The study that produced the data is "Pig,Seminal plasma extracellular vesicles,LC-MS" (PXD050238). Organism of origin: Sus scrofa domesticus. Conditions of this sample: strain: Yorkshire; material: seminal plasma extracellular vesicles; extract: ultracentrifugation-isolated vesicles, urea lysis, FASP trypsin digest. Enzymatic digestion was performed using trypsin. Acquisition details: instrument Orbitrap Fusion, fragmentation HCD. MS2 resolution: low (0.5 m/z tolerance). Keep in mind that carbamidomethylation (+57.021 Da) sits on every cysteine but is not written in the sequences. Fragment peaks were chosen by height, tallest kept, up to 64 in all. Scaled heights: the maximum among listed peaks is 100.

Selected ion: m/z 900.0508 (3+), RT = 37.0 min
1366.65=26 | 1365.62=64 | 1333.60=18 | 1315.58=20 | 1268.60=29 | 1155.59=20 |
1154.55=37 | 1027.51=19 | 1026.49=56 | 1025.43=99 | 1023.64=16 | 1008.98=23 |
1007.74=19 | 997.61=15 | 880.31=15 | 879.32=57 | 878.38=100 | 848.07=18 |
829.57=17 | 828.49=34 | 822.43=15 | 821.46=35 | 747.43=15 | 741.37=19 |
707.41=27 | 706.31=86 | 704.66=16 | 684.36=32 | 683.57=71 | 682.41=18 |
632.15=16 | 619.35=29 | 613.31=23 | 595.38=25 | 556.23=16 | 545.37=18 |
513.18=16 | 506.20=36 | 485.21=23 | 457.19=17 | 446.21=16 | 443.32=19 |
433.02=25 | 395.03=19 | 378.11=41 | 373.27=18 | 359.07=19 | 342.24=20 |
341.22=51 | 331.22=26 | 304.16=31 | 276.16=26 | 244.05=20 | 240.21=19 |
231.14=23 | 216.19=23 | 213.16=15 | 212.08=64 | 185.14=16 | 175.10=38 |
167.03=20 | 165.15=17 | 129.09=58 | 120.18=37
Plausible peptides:
1. DDFQKPDGSQAGSPNEFGN[+0.9840]SWEER (98%)
Modifications: deamidation on N19; Theoretical neutral mass: 2697.1215 Da; Mass error: +3.3 ppm; Share of listed intensity explained: 54%; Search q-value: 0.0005; Measured neutral mass: 2697.131 Da; Order not shown by the fragments: K5-A11, G12-S13, W21-E22
Labelled peaks: Imm-F = 120.18, y1 = 175.10, b2 = 231.14, y2 = 304.16, b3 = 378.11, b4 = 506.20, y8^2 = 513.18, b11^2 = 595.38, y4 = 619.35, y11^2 = 683.57, y5 = 706.31, y5 isotope = 707.41, y6 = 821.46, y6 isotope = 822.43, y7 = 878.38, y7 isotope = 879.32, y8 = 1025.43, y8 isotope = 1026.49, y9 = 1154.55, y9 isotope = 1155.59, y10 = 1268.60, b13-H2O = 1315.58, b13 = 1333.60, y11 = 1365.62, y11 isotope = 1366.65